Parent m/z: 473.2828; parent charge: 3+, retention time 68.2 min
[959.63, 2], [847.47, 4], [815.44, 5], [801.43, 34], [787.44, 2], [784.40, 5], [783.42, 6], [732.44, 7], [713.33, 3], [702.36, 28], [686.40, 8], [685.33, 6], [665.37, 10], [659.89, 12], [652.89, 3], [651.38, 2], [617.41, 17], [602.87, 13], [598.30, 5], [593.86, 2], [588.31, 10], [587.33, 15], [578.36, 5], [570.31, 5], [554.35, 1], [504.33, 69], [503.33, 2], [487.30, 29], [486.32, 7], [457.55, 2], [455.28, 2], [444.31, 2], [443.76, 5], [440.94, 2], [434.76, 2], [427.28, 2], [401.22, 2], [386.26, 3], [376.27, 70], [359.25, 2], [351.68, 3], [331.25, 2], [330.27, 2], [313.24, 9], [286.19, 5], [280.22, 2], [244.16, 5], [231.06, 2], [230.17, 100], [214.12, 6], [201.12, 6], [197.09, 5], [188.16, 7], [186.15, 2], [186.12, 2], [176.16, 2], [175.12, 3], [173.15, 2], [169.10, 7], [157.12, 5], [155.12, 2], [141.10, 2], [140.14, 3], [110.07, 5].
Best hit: VNK[+229.1629]DDIQK[+229.1629] (confidence 99%)
Molecular formula: C56[13C]8H110N14[15N]2O19; Monoisotopic mass: 1416.8342 Da; Mass error: -5.4 ppm; Share of listed intensity explained: 78%; Bonds covered: 7 of 7; Precursor neutral mass: 1416.827 Da; Residues the ladder does not order: none
Explained peaks:
186.12 a2
197.09 b2-NH3
214.12 b2
230.17 tag ion
231.06 internal DD
244.16 y2-NH3(2+)
286.19 b3(2+)
359.25 y1-NH3
376.27 y1
401.22 b5(2+)
486.32 y2-H2O
487.30 y2-NH3
504.33 y2
554.35 b3-NH3
587.33 internal NK[+229.1629]D
588.31 internal K[+229.1629]DD
593.86 y6-H2O(2+)
602.87 y6(2+)
617.41 y3
651.38 y7-NH3(2+)
659.89 y7(2+)
686.40 b4
702.36 internal NK[+229.1629]DD
732.44 y4
783.42 b5-H2O
784.40 b5-NH3
801.43 b5
847.47 y5

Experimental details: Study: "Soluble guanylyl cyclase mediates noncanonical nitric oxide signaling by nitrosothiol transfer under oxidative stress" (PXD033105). The study's record names Mus musculus and Rattus norvegicus. The peptides come from proteins digested with trypsin. Run on Q Exactive HF.